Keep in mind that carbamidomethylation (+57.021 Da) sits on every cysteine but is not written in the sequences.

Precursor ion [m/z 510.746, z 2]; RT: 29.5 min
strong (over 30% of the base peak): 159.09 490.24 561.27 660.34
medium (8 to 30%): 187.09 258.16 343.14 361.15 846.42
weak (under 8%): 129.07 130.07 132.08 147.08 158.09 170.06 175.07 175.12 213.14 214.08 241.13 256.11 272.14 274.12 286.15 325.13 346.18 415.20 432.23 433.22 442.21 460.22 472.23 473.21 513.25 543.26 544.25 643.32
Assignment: SSWVAGSGNR
Match confidence: almost certain, 99%
Other contenders: none in contention
Modified residues: none | Monoisotopic mass: 1019.4785 Da | Explained intensity: 93% | Bond coverage: 7 of 9 | Source protein: Sushi domain-containing protein 6 (SUSD6, Q92537) | Residues: 258-267 | Species: Homo sapiens | Order not shown by the fragments: G8-N9
Ion assignments:
175.12 y1
346.18 y3
433.22 y4
490.24 y5
561.27 y6
660.34 y7
846.42 y8
175.07 b2
361.15 b3
460.22 b4
158.09 y1-NH3
272.14 y2-NH3
415.20 y4-H2O
472.23 y5-H2O
473.21 y5-NH3
543.26 y6-H2O
544.25 y6-NH3
643.32 y7-NH3
343.14 b3-H2O
442.21 b4-H2O
513.25 b5-H2O
147.08 a2
432.23 a4
129.07 int(AG)
256.11 int(SW-H2O)
258.16 int(WV-CO)
274.12 int(SW)
286.15 int(WV)
159.09 imm(W)

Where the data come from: Sample: Homo sapiens. Spectra were acquired by HCD fragmentation.